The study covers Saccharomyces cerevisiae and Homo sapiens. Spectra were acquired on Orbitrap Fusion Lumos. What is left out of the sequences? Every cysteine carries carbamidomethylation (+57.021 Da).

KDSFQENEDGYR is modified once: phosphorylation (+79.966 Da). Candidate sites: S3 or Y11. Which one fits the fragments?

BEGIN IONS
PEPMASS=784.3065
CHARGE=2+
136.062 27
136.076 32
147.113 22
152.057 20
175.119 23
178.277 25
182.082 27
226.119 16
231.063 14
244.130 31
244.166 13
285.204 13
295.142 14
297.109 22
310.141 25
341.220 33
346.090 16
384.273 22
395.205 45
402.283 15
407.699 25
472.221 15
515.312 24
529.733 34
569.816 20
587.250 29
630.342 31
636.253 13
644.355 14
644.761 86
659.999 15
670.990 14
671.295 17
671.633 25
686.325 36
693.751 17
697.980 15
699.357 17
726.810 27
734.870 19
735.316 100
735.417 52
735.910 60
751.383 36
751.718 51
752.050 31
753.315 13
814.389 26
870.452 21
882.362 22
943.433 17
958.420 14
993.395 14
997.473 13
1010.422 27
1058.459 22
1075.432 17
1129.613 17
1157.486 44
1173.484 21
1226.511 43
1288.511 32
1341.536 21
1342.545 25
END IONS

The residue carrying it is S3: KDS[+79.9663]FQENEDGYR. S3 fits y3 at 395.205, y8 at 1010.422 and y9 at 1157.486; the alternative, Y11, fails to.

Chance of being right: 99%
Explained peaks: Y immonium at 136.076, y1 at 175.119, b2-H2O at 226.119, b2 at 244.130, y3 at 395.205, precursor-H3PO4^2+ at 735.316, y6 at 753.315, y7 at 882.362, y8-NH3 at 993.395, y8 at 1010.422, b9-H3PO4 at 1075.432, y9 at 1157.486, y10-H3PO4 at 1226.511, y11-H3PO4 at 1341.536, y11-H3PO4 13C at 1342.545